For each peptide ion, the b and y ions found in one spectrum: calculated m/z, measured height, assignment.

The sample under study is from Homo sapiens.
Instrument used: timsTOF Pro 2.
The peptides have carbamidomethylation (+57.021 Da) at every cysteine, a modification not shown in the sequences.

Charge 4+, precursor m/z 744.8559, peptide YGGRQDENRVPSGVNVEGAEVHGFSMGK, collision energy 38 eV
382.1814(69%) y7^2
431.7156(100%) y8^2
560.2662(83%) y11^2
562.2732(19%) b5
588.2812(79%) b10^2
626.2966(64%) y6
677.3002(71%) b6
708.8344(81%) b13^2
758.3686(57%) b14^2
763.3556(49%) y7
809.3881(26%) y16^2
815.3900(72%) b15^2
862.4240(43%) y8
864.9243(61%) b16^2
957.9563(43%) b18^2
991.4666(27%) y9
993.4749(44%) b19^2
1057.9961(89%) b20^2
1062.5037(49%) y10
1107.5304(46%) b21^2
1119.5251(39%) y11

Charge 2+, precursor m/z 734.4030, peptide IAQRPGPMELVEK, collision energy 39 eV
276.1554(100%) y2
375.2238(68%) y3
469.2881(32%) b4
488.3079(57%) y4
617.3505(43%) y5
623.3624(8%) b6
748.3909(52%) y6
851.4556(67%) b8
980.4982(38%) b9
999.5179(54%) y9
1093.5823(83%) b10
1192.6506(59%) b11
1283.6776(34%) y11
1321.6932(27%) b12

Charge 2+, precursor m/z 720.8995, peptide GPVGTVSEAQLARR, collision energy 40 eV
643.3998(73%) y5
714.4370(85%) y6
727.3621(100%) b8
930.5115(77%) y8
1029.5800(26%) y9
1187.6492(72%) y11
1266.6801(12%) b13

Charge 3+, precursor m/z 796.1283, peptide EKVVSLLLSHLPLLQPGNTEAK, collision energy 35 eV
357.2133(76%) b3
358.6823(76%) y7^2
456.2816(73%) b4
543.3137(46%) b5
553.8320(67%) b10^2
610.3741(94%) b11^2
656.3978(87%) b6
658.9005(21%) b12^2
709.3936(96%) y13^2
715.4425(73%) b13^2
716.3574(34%) y7
752.9095(70%) y14^2
771.9845(87%) b14^2
809.4516(80%) y15^2
836.0138(72%) b15^2
844.4159(54%) y8
865.9936(44%) y16^2
957.5000(26%) y9
966.0516(70%) y18^2
1015.5859(70%) y19^2
1065.1201(96%) y20^2
1167.6368(100%) y11
1219.7408(52%) b11

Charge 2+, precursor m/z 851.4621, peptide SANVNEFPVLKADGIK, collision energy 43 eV
273.1194(100%) b3
317.2183(46%) y3
372.1878(55%) b4
503.2824(62%) y5
615.2733(62%) b6
631.3774(67%) y6
744.4614(19%) y7
762.3417(37%) b7
843.5298(17%) y8
859.3945(33%) b8
940.5826(69%) y9
1071.5469(31%) b10
1087.6510(54%) y10
1216.6936(33%) y11
1330.7366(51%) y12
1385.7059(40%) b13

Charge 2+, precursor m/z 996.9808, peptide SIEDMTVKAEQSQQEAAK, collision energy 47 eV
546.2882(64%) y5
677.2811(89%) b6
761.3788(100%) y7
889.4374(96%) y8
1089.5171(68%) y10
1217.6121(62%) y11